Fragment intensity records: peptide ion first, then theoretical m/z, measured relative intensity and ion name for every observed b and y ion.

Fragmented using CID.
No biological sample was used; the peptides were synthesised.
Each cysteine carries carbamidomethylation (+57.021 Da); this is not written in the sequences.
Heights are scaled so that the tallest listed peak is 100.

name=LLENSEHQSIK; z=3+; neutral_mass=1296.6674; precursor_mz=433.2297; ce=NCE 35
[227.175, 14] [b2+],
[306.677, 1] [y5++],
[414.714, 2] [y7++],
[471.736, 9] [y8++],
[475.287, 1] [y4+],
[536.257, 100] [y9++],
[592.799, 50] [y10++],
[612.346, 1] [y5+]

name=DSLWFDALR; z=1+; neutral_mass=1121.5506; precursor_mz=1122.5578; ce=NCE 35
[359.240, 11] [y3+],
[474.267, 2] [y4+],
[502.230, 2] [b4+],
[621.336, 1] [y5+],
[649.298, 1] [b5+],
[807.415, 3] [y6+],
[835.362, 2] [b7+],
[920.499, 2] [y7+],
[948.446, 1] [b8+],
[1007.531, 100] [y8+]

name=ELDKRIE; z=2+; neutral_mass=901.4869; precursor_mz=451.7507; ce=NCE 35
[273.174, 100] [y4++],
[330.687, 67] [y5++],
[378.224, 67] [b6++],
[387.229, 100] [y6++],
[417.246, 67] [y3+],
[545.341, 67] [y4+],
[660.367, 100] [y5+]

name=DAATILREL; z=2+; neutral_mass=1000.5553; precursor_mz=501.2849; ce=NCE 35
[187.071, 13] [b2+],
[258.108, 17] [b3+],
[261.145, 8] [y2+],
[359.156, 28] [b4+],
[371.216, 2] [b7++],
[372.734, 1] [y6++],
[408.253, 10] [y7++],
[417.246, 33] [y3+],
[435.738, 13] [b8++],
[472.240, 34] [b5+],
[530.330, 100] [y4+],
[585.324, 19] [b6+],
[643.414, 45] [y5+],
[741.425, 32] [b7+],
[744.461, 39] [y6+],
[815.499, 14] [y7+],
[870.468, 23] [b8+]

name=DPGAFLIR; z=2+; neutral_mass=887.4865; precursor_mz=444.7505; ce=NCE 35
[175.119, 13] [y1+],
[213.087, 14] [b2+],
[270.108, 23] [b3+],
[274.681, 4] [y4++],
[288.203, 19] [y2+],
[338.711, 3] [y6++],
[341.146, 51] [b4+],
[387.237, 42] [y7++],
[401.287, 35] [y3+],
[488.214, 15] [b5+],
[548.355, 100] [y4+],
[601.298, 11] [b6+],
[619.393, 16] [y5+],
[676.414, 39] [y6+],
[714.382, 7] [b7+]

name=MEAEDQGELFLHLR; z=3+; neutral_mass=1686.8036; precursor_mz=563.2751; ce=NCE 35
[261.090, 10] [b2+],
[332.127, 2] [b3+],
[399.753, 2] [y6++],
[425.262, 3] [y3+],
[464.274, 9] [y7++],
[492.785, 3] [y8++],
[538.346, 3] [y4+],
[556.814, 3] [y9++],
[576.197, 1] [b5+],
[614.328, 8] [y10++],
[678.849, 10] [y11++],
[685.414, 3] [y5+],
[714.367, 100] [y12++],
[778.889, 33] [y13++],
[890.320, 1] [b8+],
[927.541, 1] [y7+]

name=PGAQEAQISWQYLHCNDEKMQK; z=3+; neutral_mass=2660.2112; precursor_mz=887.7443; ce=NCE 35
[354.177, 19] [b4+],
[389.692, 7] [y6++],
[406.212, 11] [y3+],
[483.220, 11] [b5+],
[526.729, 11] [y8++],
[534.307, 19] [y4+],
[554.257, 15] [b6+],
[595.258, 26] [y9++],
[651.800, 15] [y10++],
[663.349, 30] [y5+],
[682.315, 26] [b7+],
[733.332, 26] [y11++],
[778.376, 30] [y6+],
[795.400, 52] [b8+],
[797.361, 26] [y12++],
[805.392, 33] [b14++],
[890.401, 4] [y13++],
[892.419, 7] [y7+],
[933.917, 41] [y14++],
[942.428, 11] [b16++],
[990.459, 48] [y15++],
[999.942, 74] [b17++],
[1052.450, 15] [y8+],
[1054.488, 22] [y16++],
[1064.463, 33] [b18++],
[1068.511, 15] [b10+],
[1090.007, 100] [y17++],
[1128.511, 37] [b19++],
[1154.528, 67] [y18++],
[1189.509, 33] [y9+],
[1194.031, 15] [b20++],
[1196.569, 15] [b11+],
[1218.557, 26] [y19++],
[1254.076, 11] [y20++],
[1258.060, 7] [b21++],
[1282.586, 33] [y21++],
[1302.593, 11] [y10+],
[1359.633, 7] [b12+],
[1465.656, 7] [y11+],
[1472.717, 7] [b13+],
[1593.715, 4] [y12+]

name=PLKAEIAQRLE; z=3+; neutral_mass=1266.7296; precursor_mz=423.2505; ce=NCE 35
[148.060, 14] [y1+],
[211.144, 12] [b2+],
[261.145, 9] [y2+],
[270.163, 4] [b5++],
[273.156, 4] [y4++],
[308.674, 25] [y5++],
[326.705, 39] [b6++],
[339.239, 20] [b3+],
[362.224, 24] [b7++],
[365.216, 19] [y6++],
[410.276, 10] [b4+],
[417.246, 68] [y3+],
[504.303, 26] [b9++],
[529.304, 33] [y9++],
[539.319, 15] [b5+],
[545.304, 100] [y4+],
[560.846, 21] [b10++],
[585.846, 44] [y10++],
[616.341, 83] [y5+],
[652.403, 11] [b6+],
[723.440, 3] [b7+],
[729.425, 8] [y6+],
[929.505, 2] [y8+]

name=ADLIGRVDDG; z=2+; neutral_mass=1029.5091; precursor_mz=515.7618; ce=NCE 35
[187.071, 3] [b2+],
[191.066, 5] [y2+],
[300.155, 36] [b3+],
[306.093, 3] [y3+],
[313.685, 1] [b6++],
[363.219, 1] [b7++],
[366.188, 4] [y7++],
[405.162, 4] [y4+],
[413.239, 30] [b4+],
[420.732, 3] [b8++],
[422.730, 40] [y8++],
[470.261, 11] [b5+],
[478.246, 53] [b9++],
[480.243, 4] [y9++],
[561.263, 5] [y5+],
[618.284, 100] [y6+],
[626.362, 9] [b6+],
[725.430, 10] [b7+],
[731.368, 41] [y7+],
[840.457, 15] [b8+],
[844.452, 8] [y8+]

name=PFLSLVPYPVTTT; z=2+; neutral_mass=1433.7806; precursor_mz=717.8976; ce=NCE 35
[322.161, 2] [y3+],
[358.213, 2] [b3+],
[445.245, 1] [b4+],
[518.282, 19] [y5+],
[558.329, 11] [b5+],
[657.397, 100] [b6+],
[681.345, 3] [y6+],
[754.450, 2] [b7+],
[778.398, 97] [y7+],
[877.467, 13] [y8+],
[917.513, 23] [b8+],
[1077.583, 1] [y10+],
[1113.634, 10] [b10+],
[1214.682, 5] [b11+]

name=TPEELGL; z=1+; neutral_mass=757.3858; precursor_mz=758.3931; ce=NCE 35
[302.207, 3] [y3+],
[328.150, 13] [b3+],
[431.250, 3] [y4+],
[457.193, 47] [b4+],
[560.293, 3] [y5+],
[570.277, 100] [b5+],
[627.298, 29] [b6+],
[657.345, 6] [y6+]

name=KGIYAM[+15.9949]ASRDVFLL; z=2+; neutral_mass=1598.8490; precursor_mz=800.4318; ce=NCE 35
[299.208, 2] [b3+],
[462.271, 3] [b4+],
[491.323, 1] [y4+],
[533.308, 4] [b5+],
[555.274, 11] [b10++],
[569.800, 1] [y10++],
[604.808, 16] [b11++],
[606.350, 2] [y5+],
[651.332, 4] [y11++],
[678.342, 39] [b12++],
[680.344, 3] [b6+],
[707.874, 2] [y12++],
[734.884, 100] [b13++],
[736.384, 5] [y13++],
[751.381, 3] [b7+],
[762.451, 2] [y6+],
[849.483, 4] [y7+],
[920.520, 4] [y8+],
[994.514, 2] [b9+],
[1067.555, 4] [y9+],
[1109.541, 5] [b10+],
[1138.593, 5] [y10+],
[1208.609, 6] [b11+],
[1301.656, 4] [y11+],
[1355.678, 3] [b12+],
[1471.761, 6] [y13+]